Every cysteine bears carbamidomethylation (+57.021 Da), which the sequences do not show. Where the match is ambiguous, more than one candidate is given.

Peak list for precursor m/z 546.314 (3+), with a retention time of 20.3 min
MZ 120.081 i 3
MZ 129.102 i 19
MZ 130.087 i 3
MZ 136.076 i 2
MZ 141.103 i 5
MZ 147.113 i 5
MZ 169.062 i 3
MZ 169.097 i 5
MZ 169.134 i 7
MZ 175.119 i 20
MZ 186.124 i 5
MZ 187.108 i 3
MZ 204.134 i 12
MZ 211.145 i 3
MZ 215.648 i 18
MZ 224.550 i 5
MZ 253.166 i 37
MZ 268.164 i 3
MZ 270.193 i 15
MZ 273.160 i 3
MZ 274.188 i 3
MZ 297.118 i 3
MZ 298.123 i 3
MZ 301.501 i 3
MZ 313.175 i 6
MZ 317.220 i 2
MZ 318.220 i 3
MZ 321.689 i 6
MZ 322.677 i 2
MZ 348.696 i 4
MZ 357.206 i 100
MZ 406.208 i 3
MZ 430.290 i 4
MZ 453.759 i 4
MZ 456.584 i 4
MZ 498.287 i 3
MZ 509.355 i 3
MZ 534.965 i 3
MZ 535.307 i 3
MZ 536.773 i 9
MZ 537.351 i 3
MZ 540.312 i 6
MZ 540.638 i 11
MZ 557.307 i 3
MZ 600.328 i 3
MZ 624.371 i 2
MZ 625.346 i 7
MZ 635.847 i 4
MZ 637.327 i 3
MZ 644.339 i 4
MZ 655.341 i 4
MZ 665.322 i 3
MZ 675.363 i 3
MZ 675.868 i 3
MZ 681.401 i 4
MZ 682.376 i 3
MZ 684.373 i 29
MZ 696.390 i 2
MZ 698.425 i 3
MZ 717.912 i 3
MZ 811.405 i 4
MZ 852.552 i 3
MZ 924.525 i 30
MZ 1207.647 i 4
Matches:
* LRPAVSGKDAPDRVR: 99%
Modified residues: none
Chemical formula: C69H121N25O21
Bonds covered: 11 of 14
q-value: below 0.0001
Order not shown by the fragments: L1-R2, S6-G7, K8-D9
Explained peaks:
141.103 → internal PA-CO
169.097 → internal PA
175.119 → y1
186.124 → internal GK
187.108 → internal VS
215.648 → y3 2+
253.166 → b2-NH3
268.164 → internal PAV
270.193 → b2
273.160 → y4 2+
274.188 → y2
313.175 → y5-NH3 2+
321.689 → y5 2+
348.696 → y6-NH3 2+
357.206 → y6 2+
406.208 → y7-NH3 2+
430.290 → y3
453.759 → b9-H2O 2+
456.584 → y13 3+
498.287 → b10 2+
509.355 → a5
537.351 → b5
540.312 → precursor-H2O 3+
540.638 → precursor-NH3 3+
600.328 → y11 2+
625.346 → y5-NH3
635.847 → y12 2+
675.363 → y13-H2O 2+
675.868 → y13-NH3 2+
681.401 → b7
682.376 → b13 2+
684.373 → y13 2+
811.405 → y7-NH3
924.525 → b9
1207.647 → b12

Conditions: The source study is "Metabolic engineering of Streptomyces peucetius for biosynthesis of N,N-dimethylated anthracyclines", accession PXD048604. The biological material was derived from Streptomyces peucetius subsp. caesius. For digestion, trypsin was used. Instrument: Q Exactive HF, HCD.